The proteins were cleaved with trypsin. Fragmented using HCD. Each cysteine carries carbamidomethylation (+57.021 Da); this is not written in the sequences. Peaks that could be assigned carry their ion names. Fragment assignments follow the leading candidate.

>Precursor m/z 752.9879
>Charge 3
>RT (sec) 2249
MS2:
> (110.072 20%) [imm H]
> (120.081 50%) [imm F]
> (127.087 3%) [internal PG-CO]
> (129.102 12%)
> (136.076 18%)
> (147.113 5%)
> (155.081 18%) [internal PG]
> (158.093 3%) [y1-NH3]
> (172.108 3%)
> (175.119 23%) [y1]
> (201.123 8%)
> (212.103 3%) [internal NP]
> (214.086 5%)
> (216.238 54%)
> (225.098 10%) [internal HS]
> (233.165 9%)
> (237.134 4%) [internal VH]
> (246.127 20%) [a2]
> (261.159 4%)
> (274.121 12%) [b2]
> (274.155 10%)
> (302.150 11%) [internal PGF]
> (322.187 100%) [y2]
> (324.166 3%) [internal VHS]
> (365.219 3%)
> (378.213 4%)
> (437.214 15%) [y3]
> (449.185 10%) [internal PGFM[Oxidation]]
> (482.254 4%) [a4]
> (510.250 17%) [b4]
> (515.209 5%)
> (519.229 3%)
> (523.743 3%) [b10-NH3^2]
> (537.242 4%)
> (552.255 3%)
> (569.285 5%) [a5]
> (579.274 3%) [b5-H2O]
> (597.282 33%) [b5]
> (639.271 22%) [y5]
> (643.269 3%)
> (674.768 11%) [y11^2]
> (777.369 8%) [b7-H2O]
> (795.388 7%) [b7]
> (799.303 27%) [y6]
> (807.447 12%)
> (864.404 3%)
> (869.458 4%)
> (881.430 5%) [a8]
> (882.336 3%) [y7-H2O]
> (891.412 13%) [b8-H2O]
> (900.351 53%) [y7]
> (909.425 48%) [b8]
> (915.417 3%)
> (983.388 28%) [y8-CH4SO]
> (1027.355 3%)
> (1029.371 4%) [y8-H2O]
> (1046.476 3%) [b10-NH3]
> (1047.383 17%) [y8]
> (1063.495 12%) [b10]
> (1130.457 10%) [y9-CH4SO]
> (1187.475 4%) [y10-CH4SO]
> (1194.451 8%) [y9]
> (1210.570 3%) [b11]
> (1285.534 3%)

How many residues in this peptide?
Its length is 19 residues.

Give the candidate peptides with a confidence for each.
CIVHSPTNPGFM[Oxidation]TCSDDFR (prob. 99%)

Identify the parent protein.
Cleavage stimulation factor subunit 1 (CSTF1, Q05048, Homo sapiens), residues 402 to 420; number of other genes with the same peptide: 1.

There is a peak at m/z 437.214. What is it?
Ion y3 is the peak at m/z 437.214: the last 3 residues (DFR), charge 1+.

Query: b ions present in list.
b2, b4, b5, b7, b8, b10 and b11.